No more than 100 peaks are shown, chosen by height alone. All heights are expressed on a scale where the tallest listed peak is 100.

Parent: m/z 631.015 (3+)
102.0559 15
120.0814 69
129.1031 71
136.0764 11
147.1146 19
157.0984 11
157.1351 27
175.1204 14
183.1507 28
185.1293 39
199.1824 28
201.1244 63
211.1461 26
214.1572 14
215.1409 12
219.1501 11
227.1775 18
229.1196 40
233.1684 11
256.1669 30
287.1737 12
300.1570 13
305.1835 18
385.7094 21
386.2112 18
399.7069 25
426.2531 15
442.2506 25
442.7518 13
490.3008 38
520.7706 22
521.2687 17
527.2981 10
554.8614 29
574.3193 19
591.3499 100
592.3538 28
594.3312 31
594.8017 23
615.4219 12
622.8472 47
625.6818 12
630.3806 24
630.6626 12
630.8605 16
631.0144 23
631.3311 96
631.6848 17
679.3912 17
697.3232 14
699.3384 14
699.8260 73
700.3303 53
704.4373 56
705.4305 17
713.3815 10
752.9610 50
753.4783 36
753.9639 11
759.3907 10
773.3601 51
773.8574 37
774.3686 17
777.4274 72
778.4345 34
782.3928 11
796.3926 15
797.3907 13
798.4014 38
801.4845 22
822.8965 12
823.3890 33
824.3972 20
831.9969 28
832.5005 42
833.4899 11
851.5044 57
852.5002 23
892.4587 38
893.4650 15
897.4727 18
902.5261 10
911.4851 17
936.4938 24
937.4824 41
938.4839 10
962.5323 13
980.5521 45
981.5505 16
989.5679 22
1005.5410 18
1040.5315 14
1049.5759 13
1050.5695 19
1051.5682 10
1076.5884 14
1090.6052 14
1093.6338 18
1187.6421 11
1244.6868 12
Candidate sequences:
1. PSEKEQVLEFLTGKTGK (0.99)
Modifications: none; Elemental formula: C84H139N21O28; Share of listed intensity explained: 33%; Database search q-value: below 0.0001; Stretches of unproven order: S2-Q6, G13-K14, T15-G16
Labelled peaks: {"102.0559": "imm(E)", "120.0814": "imm(F)", "129.1031": "y1-H2O", "147.1146": "y1", "157.0984": "a2", "287.1737": "y3-H2O", "305.1835": "y3", "399.7069": "b7(2+)", "426.2531": "y8(2+)", "490.3008": "y5", "520.7706": "b9(2+)", "521.2687": "b9(2+) iso1", "574.3193": "y6-NH3", "591.3499": "y6", "592.3538": "y6 iso1", "631.0144": "parent(3+)", "699.3384": "b6", "704.4373": "y7", "798.4014": "b7", "833.4899": "y8-H2O", "851.5044": "y8", "852.5002": "y8 iso1", "897.4727": "y16(2+)", "911.4851": "b8", "962.5323": "y9-H2O", "980.5521": "y9", "981.5505": "y9 iso1", "1040.5315": "b9", "1076.5884": "y10-NH3", "1093.6338": "y10"}
Probable co-eluting peptide: QLVEGDKVLAIIGPTSTGEGLAVKK (4+, m/z 631.62): y6 615.4219, y8 801.4845, y10 989.5679, y13 1244.6868

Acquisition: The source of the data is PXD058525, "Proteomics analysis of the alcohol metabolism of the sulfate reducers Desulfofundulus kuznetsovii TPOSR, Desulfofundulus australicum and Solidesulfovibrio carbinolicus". Experimental condition: material: cells; genotype: wild type; treatment: electron donor: ethanol; dose: 20 mM; medium: sulfate basal medium with cobalt and vitamin B12; time: mid-exponential phase. Protease: trypsin. The peptide ions were fragmented by HCD; the mass spectrometer was Orbitrap Exploris 480.